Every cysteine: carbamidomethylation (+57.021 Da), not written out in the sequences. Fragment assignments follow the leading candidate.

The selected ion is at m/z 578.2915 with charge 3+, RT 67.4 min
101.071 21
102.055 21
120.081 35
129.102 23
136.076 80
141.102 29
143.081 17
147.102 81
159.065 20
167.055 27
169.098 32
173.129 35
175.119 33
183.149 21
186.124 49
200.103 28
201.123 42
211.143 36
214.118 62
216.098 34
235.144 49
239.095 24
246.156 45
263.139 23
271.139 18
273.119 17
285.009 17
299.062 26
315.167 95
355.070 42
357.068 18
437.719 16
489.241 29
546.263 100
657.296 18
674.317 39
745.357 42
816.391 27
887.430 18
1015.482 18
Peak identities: 175.119 = y1 +R, 246.156 = y2 +A, 489.241 = y5 +GGE, 546.263 = y6 +G, 674.317 = y7 +Q, 745.357 = y8 +A, 816.391 = y9 +A, 887.430 = y10 +A, 1015.482 = y12 +GA, 263.139 = b2 +VY, 657.296 = y7-NH3, 235.144 = a2, 200.103 = GAA internal, 214.118 = AAA internal, 271.139 = AAQ internal, 101.071 = imm. Q, 102.055 = imm. E, 136.076 = imm. Y
Peptide: VYEAAALGAAAAQGGGEAR
Probability: 0.99
Modifications: none | Theoretical neutral mass: 1731.8540 Da | Share of listed intensity explained: 48% | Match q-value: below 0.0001 | Protein: NACHT domain-containing protein (CHLRE_17g723450v5, A0A2K3CQG1) | Organism: Chlamydomonas reinhardtii | Order not fixed by the main ion series: V1-Y2, E3-L7, G8-A9, G15-E17

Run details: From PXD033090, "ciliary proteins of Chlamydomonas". Sample source (organism): Chlamydomonas reinhardtii. Conditions of this sample: strain: 21gr (CC-1690, mt+); genotype: wild type; material: cilia. For digestion, trypsin was used. Fragmentation was carried out by HCD, with Q Exactive HF as the instrument.